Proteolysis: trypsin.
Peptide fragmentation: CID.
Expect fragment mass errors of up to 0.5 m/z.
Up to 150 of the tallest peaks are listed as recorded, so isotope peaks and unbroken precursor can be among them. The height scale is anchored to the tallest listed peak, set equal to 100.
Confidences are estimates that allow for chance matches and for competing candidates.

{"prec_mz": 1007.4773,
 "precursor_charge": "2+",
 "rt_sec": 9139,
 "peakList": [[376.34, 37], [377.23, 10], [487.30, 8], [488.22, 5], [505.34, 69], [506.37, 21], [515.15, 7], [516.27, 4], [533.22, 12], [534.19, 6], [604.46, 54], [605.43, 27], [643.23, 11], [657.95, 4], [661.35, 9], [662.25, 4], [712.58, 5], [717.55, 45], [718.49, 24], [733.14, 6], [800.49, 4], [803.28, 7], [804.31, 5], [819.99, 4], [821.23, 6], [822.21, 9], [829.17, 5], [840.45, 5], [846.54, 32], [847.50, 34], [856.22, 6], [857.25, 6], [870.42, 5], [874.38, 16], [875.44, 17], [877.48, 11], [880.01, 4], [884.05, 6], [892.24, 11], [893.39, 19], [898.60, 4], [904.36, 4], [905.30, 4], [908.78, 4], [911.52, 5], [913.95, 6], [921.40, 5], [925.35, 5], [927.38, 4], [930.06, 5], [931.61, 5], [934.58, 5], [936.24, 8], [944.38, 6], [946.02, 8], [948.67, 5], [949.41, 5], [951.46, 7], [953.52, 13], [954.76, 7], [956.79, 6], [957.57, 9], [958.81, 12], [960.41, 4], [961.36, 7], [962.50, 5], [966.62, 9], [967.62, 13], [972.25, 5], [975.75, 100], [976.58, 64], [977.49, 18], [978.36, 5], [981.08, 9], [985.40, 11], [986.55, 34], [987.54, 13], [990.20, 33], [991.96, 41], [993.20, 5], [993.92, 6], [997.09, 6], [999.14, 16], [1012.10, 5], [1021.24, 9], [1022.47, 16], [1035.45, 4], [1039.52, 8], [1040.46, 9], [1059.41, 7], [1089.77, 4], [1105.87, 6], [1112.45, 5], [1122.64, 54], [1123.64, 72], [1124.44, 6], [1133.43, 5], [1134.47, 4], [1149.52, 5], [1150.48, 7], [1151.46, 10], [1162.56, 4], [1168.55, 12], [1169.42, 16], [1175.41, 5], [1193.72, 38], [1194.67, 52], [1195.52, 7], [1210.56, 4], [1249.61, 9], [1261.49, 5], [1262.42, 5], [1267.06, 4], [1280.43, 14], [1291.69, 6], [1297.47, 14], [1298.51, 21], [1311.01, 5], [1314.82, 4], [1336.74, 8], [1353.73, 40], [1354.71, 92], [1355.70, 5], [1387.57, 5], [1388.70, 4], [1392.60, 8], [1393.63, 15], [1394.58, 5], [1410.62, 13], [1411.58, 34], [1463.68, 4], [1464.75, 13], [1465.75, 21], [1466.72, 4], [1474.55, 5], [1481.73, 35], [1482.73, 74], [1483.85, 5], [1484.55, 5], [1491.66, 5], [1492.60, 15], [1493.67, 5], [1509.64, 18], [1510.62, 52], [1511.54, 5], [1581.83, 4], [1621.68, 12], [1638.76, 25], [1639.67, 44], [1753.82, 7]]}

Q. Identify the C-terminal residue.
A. Lysine, symbol K.

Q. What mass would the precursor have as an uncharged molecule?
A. 2012.940 Da, obtained as 2 × (m/z − 1.00728).

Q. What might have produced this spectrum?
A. TC[+57.0215]DGVQC[+57.0215]AFEELVEK[+229.1629] (0.99)

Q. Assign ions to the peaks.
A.
376.34  y1
505.34  y2
604.46  y3
717.55  y4
846.54  y5
975.75  y6
1122.64  y7
1193.72  y8
1353.73  y9
1481.73  y10
533.22  b5
661.35  b6
892.24  b8
1039.52  b9
1168.55  b10
1297.47  b11
1410.62  b12
1509.64  b13
1638.76  b14
957.57  y6-H2O
1336.74  y9-NH3
1464.75  y10-NH3
515.15  b5-H2O
643.23  b6-H2O
803.28  b7-H2O
874.38  b8-H2O
875.44  b8-NH3
1022.47  b9-NH3
1150.48  b10-H2O
1151.46  b10-NH3
1280.43  b11-NH3
1392.60  b12-H2O
1393.63  b12-NH3
1491.66  b13-H2O
1492.60  b13-NH3
1621.68  b14-NH3
506.37  y2 M+1
605.43  y3 M+1
662.25  b6 M+1
718.49  y4 M+1
976.58  y6 M+1
1394.58  b12-NH3 M+1
1493.67  b13-NH3 M+1

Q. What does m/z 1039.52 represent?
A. The peak at m/z 1039.52 is b9: the first 9 residues (TCDGVQCAF), charge 1+.

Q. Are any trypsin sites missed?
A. The peptide contains none.